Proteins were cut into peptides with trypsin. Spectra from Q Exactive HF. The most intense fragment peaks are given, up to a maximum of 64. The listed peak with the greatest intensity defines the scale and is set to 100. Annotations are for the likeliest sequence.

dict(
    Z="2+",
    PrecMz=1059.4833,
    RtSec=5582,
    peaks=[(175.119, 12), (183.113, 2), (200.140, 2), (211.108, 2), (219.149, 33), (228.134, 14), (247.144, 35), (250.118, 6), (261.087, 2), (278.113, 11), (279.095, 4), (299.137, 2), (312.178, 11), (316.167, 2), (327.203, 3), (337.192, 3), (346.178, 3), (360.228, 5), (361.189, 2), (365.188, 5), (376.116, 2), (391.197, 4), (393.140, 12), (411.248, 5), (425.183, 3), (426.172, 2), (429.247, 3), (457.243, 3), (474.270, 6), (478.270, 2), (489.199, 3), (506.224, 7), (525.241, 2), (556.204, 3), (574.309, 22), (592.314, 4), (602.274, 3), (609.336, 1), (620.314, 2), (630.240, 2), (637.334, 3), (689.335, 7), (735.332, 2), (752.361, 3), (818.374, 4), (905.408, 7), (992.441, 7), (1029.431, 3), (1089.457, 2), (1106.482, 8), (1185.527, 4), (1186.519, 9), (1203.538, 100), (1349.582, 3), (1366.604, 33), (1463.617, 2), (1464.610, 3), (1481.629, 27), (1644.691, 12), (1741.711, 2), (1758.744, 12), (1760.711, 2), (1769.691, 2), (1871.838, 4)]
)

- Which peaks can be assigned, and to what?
  175.119 -> y1+ +R; 312.178 -> y2+ +H; 411.248 -> y3+ +V; 574.309 -> y4+ +Y; 689.335 -> y5+ +D; 818.374 -> y6+ +E; 905.408 -> y7+ +S; 992.441 -> y8+ +S; 1106.482 -> y9+ +N; 1203.538 -> y10+ +P; 602.274 -> y10++; 1366.604 -> y11+ +Y; 1481.629 -> y12+ +D; 1644.691 -> y13+ +Y; 1758.744 -> y14+ +N; 247.144 -> b2+ +FV; 360.228 -> b3+ +I; 474.270 -> b4+ +N; 637.334 -> b5+ +Y; 752.361 -> b6+ +D; 1089.457 -> y9-NH3+; 1185.527 -> y10-H2O+; 1186.519 -> y10-NH3+; 1349.582 -> y11-NH3+; 1463.617 -> y12-H2O+; 1464.610 -> y12-NH3+; 1741.711 -> y14-NH3+; 457.243 -> b4-NH3+; 620.314 -> b5-NH3+; 735.332 -> b6-NH3+; 219.149 -> a2+; 609.336 -> a5+; 200.140 -> internal IN-CO; 228.134 -> internal IN; 250.118 -> internal NY-CO; 278.113 -> internal NY; 299.137 -> internal PNS; 327.203 -> internal VIN; 391.197 -> internal INY; 393.140 -> internal NYD; 506.224 -> internal INYD; 556.204 -> internal NYDY; 630.240 -> internal PNSSED

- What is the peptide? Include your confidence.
  1) FVINYDYPNSSEDYVHR, probability 0.99

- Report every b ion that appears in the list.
  b2, b3, b4, b5 and b6.

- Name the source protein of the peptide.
  Probable ATP-dependent RNA helicase DDX17 (DDX17, Q92841), residues 489 to 505.

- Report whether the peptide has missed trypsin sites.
  Zero missed sites.

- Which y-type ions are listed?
  y1, y2, y3, y4, y5, y6, y7, y8, y9, y10, y11, y12, y13 and y14.